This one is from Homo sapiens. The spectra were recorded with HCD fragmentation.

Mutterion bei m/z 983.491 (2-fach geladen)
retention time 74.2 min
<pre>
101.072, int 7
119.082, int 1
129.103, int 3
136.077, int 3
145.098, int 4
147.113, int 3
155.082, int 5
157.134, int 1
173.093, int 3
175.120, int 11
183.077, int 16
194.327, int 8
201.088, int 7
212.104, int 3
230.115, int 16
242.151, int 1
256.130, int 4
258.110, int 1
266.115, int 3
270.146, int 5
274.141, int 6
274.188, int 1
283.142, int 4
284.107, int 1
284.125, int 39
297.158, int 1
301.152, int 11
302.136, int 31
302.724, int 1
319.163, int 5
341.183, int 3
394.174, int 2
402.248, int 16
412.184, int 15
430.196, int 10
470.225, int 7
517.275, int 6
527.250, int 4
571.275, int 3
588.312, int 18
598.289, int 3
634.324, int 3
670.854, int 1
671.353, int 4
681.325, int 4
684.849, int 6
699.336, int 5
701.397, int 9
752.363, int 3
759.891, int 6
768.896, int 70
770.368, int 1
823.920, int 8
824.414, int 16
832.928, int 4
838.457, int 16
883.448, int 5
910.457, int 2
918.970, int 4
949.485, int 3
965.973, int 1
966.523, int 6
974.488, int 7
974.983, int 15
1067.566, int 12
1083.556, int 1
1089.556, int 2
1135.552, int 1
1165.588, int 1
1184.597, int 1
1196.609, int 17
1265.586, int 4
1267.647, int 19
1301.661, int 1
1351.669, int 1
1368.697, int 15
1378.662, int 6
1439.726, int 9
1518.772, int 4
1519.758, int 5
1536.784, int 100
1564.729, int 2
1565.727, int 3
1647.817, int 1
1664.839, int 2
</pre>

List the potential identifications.
(+42.01)-SATQPATAETQHIADQVR
Probability: 99%

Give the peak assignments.
101.07 Imm-Q; 173.09 a2; 175.12 y1; 183.08 b2-H2O; 201.09 b2; 212.10 int TQ-H2O; 230.12 int TQ; 270.15 int PAT; 274.14 a3; 274.19 y2; 283.14 int ATQ-H2O; 284.13 b3-H2O; 297.16 int QPA; 301.15 int ATQ; 302.14 b3; 341.18 int PATA; 402.25 y3; 412.18 b4-H2O; 430.20 b4; 470.23 int PATAE; 517.28 y4; 527.25 b5; 571.28 int PATAET; 588.31 y5; 598.29 b6; 634.32 y11²⁺; 681.33 b7-H2O; 684.85 y12²⁺; 699.34 b7; 701.40 y6; 752.36 b8-H2O; 759.89 y14-H2O²⁺; 768.90 y14²⁺; 770.37 b8; 823.92 y15-H2O²⁺; 824.41 y15-NH3²⁺; 832.93 y15²⁺; 838.46 y7; 883.45 y16²⁺; 910.46 y17-NH3²⁺; 918.97 y17²⁺; 949.49 y8-NH3; 966.52 y8; 974.49 precursor-H2O²⁺; 974.98 precursor-NH3²⁺; 1067.57 y9; 1196.61 y10; 1265.59 b12; 1267.65 y11; 1351.67 y12-NH3; 1368.70 y12; 1378.66 b13; 1439.73 y13; 1518.77 y14-H2O; 1519.76 y14-NH3; 1536.78 y14; 1564.73 b15; 1565.73 b15 13C; 1647.82 y15-NH3; 1664.84 y15

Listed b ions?
b2, b3, b4, b5, b6, b7, b8, b12, b13 and b15.

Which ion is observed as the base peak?
The ion at m/z 1536.784 is y14, corresponding to the last 14 residues (PATAETQHIADQVR), charge 1+.

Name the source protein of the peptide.
Cystatin-B (CSTB, P04080), residues 7 to 24.

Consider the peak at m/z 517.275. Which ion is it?
m/z 517.275 is due to y4, that is, the last 4 residues (DQVR), charge 1+.